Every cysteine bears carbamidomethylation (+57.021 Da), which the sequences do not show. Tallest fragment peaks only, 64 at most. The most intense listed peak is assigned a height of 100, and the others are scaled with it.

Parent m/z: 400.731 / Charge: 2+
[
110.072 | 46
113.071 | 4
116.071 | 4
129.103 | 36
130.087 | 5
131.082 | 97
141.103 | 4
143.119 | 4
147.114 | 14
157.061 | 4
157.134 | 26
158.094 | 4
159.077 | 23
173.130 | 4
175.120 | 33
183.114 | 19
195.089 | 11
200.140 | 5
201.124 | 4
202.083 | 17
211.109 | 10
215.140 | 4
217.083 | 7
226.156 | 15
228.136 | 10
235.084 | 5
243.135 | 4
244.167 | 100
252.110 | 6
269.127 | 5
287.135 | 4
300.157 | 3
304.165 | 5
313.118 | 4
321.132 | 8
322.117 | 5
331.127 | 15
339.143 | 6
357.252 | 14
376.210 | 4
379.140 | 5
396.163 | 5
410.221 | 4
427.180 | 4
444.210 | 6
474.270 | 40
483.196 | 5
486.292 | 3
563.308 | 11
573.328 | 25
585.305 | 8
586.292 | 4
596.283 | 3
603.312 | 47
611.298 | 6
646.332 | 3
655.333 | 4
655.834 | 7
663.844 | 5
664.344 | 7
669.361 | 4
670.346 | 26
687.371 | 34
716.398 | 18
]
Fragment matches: 147.114 (y1), 244.167 (y2), 357.252 (y3), 486.292 (y4), 573.328 (y5), 687.371 (y6), 228.136 (b2), 444.210 (b4), 129.103 (y1-H2O), 130.087 (y1-NH3), 226.156 (y2-H2O), 669.361 (y6-H2O), 670.346 (y6-NH3), 211.109 (b2-NH3), 427.180 (b4-NH3), 200.140 (a2), 313.118 (int(NSE-H2O)), 331.127 (int(NSE))
Ranking: {"LNSELPK": "99%"}
Intensity explained: 38% | Protein: Laminin subunit alpha-3 (LAMA3, Q16787) | Position in protein: 2660-2666 | Stretches of unproven order: none

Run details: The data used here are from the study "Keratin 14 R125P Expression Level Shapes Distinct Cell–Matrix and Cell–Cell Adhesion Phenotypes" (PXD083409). This one is from Homo sapiens. Peptides were produced with trypsin as the protease. Mass spectrometer: Q Exactive HF.